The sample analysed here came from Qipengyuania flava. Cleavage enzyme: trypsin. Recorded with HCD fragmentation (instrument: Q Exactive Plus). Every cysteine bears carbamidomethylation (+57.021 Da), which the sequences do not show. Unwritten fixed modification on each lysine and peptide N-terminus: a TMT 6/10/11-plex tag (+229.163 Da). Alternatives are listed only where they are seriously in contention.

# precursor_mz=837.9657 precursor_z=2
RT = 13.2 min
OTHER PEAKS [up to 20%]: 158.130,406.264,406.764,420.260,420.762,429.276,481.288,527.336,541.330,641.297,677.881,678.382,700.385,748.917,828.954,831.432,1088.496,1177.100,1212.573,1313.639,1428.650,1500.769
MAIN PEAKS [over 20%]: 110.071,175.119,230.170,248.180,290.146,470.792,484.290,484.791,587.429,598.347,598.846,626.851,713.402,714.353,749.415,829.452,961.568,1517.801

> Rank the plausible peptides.
KASTDYQFTR
Confidence: very high

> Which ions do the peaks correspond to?
ion	m/z
y5	714.35
y1	175.12
b5	961.57
tag ion	230.17
prec-NH3++	829.45
b7++	626.85
b1	587.43
b5++	481.29
b8++	700.39
y9	1088.50
prec-H2O++	828.95

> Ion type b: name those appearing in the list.
b1, b5, b7 and b8.